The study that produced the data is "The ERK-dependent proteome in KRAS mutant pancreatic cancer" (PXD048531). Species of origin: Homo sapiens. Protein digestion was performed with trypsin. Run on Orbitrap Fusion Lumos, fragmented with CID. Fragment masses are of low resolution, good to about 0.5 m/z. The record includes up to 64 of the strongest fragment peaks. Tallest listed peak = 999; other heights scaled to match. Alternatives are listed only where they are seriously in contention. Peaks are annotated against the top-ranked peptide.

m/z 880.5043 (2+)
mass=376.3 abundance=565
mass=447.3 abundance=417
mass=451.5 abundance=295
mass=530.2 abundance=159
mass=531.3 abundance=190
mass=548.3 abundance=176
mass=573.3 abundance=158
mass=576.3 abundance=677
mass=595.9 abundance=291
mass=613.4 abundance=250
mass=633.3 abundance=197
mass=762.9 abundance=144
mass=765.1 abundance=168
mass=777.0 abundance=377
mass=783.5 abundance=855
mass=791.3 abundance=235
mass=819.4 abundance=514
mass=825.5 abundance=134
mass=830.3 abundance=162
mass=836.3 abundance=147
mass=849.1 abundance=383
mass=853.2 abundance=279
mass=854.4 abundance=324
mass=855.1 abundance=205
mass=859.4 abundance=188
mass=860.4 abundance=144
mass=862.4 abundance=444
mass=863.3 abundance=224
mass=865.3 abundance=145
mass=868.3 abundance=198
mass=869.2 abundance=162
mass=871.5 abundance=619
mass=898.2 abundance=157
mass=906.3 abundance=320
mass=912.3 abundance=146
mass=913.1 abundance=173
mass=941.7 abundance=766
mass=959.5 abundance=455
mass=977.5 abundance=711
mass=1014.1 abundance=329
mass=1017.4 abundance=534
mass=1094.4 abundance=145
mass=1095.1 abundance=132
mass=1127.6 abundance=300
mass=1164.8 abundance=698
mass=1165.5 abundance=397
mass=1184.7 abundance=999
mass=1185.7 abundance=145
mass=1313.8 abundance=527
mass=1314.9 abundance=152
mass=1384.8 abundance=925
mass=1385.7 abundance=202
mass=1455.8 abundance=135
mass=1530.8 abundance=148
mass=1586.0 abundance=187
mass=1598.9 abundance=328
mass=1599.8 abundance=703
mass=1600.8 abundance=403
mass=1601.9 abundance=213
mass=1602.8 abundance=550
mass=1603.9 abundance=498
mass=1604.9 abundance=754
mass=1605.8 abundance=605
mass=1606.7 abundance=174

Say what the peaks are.
376.3 = b1, 447.3 = b2, 548.3 = a3, 573.3 = y5, 576.3 = b3, 633.3 = b4, 783.5 = y7, 819.4 = b5, 854.4 = y8, 871.5 = p-18(2+), 906.3 = b6, 941.7 = y9, 959.5 = b7-18, 977.5 = b7, 1127.6 = y10, 1184.7 = y11, 1185.7 = y11 iso1, 1313.8 = y12, 1314.9 = y12 iso1, 1384.8 = y13, 1385.7 = y13 iso1, 1586.0 = b13

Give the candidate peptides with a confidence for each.
* [TMTpro]-AAEGWSAPILTLAR (0.99)

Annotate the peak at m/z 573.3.
m/z 573.3 is identified as y5, representing the last 5 residues (LTLAR), charge 1+.

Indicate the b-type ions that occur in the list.
b1, b2, b3, b4, b5, b6, b7 and b13.

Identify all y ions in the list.
y5, y7, y8, y9, y10, y11, y12 and y13.